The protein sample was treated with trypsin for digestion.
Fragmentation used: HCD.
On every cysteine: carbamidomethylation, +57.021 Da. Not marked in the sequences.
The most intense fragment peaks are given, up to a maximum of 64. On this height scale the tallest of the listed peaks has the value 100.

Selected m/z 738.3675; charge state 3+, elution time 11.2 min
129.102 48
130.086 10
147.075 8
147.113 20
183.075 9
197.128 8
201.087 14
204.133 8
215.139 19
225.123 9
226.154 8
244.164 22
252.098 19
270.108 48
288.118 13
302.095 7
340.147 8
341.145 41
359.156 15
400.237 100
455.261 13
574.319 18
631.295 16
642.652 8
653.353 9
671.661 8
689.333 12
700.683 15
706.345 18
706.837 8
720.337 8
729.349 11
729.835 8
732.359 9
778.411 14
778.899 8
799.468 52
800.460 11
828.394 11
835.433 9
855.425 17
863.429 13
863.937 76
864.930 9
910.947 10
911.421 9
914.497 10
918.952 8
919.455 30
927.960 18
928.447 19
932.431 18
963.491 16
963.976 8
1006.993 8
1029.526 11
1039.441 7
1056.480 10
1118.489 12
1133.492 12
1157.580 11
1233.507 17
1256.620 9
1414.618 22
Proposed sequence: (ac)-ASSAQGNGNKVQDDPKAENLK - very high
Mods: acetylation on the N-terminus
Formula: C90H149N29O36
Calculated mass: 2212.0720 Da
Explained intensity: 62%
Backbone bonds with an ion: 13 of 20
Order not fixed by the main ion series: G8-V11, P15-K16, A17-L20
What each peak is:
129.102	y1-18
130.086	y1-17
147.113	y1
183.075	b2-18
201.087	b2
226.154	PK internal
270.108	b3-18
288.118	b3
341.145	b4-18
359.156	b4
400.237	y7^2+
574.319	y5
700.683	y20^3+
732.359	precursor-18^3+
778.411	y14^2+
799.468	y7
835.433	y15^2+
855.425	y16-17^2+
863.937	y16^2+
911.421	b18-18^2+
914.497	y8
919.455	y17-17^2+
927.960	y17^2+
963.491	y18^2+
1006.993	y19^2+
1029.526	y9
1157.580	y10
1414.618	b14